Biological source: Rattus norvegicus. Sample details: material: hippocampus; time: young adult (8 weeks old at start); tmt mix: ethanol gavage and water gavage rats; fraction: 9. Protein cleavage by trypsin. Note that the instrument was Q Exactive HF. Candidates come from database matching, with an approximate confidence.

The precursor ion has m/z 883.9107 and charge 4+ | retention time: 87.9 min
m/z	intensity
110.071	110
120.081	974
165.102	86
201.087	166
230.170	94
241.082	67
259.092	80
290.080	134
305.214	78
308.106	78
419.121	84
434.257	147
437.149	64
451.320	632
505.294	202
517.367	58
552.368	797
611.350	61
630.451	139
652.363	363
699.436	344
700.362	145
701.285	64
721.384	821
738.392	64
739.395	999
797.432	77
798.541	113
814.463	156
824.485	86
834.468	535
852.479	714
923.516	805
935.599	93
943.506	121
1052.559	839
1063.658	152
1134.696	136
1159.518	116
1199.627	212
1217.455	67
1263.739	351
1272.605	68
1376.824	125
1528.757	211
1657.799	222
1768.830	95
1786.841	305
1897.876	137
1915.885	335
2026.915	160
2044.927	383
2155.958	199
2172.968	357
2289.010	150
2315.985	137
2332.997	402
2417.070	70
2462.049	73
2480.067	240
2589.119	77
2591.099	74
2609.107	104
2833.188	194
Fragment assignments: 120.081 (imm F); 201.087 (AE internal); 241.082 (EE-H2O internal); 259.092 (EE internal); 290.080 (C(cam)E internal); 305.214 (tag ion); 308.106 (FC(cam) internal); 419.121 (C(cam)EE internal); 434.257 (b1+); 437.149 (EFC(cam) internal); 451.320 (y1+); 505.294 (b2+); 552.368 (y2+); 652.363 (b3+); 699.436 (y3+); 700.362 (y9++); 721.384 (b4-H2O+); 739.395 (b4+); 797.432 (y4-NH3+); 814.463 (y4+); 824.485 (a5+); 834.468 (b5-H2O+); 852.479 (b5+); 923.516 (b6+); 943.506 (y5+); 1052.559 (b7+); 1199.627 (b8+); 1528.757 (y10+); 1657.799 (y11+); 1768.830 (y12-H2O+); 1786.841 (y12+); 1897.876 (y13-H2O+); 1915.885 (y13+); 2026.915 (y14-H2O+); 2044.927 (y14+); 2155.958 (y15-H2O+); 2315.985 (y16-H2O+)
Candidate sequences:
* (tmtpro)-EAFSLAEFC(cam)EEEEEERQGDEDFTK(tmtpro) | 99%
Modified residues: a TMTpro tag on the N-terminus, carbamidomethylation on C9 and a TMTpro tag on K24
Intensity explained: 77%
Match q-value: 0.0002